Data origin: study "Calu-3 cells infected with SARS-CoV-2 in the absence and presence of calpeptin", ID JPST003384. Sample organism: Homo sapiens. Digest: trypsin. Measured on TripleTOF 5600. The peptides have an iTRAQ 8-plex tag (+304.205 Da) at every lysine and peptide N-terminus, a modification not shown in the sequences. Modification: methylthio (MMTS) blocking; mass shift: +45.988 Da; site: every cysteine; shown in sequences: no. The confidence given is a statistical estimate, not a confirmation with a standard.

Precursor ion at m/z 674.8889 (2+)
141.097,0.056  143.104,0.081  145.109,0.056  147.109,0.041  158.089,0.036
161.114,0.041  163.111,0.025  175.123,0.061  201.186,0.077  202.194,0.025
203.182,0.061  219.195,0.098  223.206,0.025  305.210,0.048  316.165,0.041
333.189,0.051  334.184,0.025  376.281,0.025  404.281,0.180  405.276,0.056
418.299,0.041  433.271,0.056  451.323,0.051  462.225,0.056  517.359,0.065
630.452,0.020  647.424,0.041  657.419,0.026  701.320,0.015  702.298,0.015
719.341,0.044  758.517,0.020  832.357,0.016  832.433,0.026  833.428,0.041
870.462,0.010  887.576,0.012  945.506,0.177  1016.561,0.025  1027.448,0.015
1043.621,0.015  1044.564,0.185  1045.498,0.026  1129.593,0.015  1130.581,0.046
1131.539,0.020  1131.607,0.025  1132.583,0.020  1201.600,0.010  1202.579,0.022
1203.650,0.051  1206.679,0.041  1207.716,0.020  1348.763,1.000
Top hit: VLLQEEGTR [99%]
Modifications: only the fixed ones
Calculated mass: 1347.7665 Da
Error: -2.4 ppm
Explained intensity: 21%
Bonds covered: 6 of 8
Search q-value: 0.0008
Measured neutral mass: 1347.763 Da
Stretches of unproven order: G7-R9
Fragment matches: [(316.165, "y3-NH3+"), (333.189, "y3+"), (376.281, "a1+"), (404.281, "b1+"), (462.225, "y4+"), (517.359, "b2+"), (630.452, "b3+"), (701.320, "y6-H2O+"), (702.298, "y6-NH3+"), (719.341, "y6+"), (758.517, "b4+"), (945.506, "y8+")]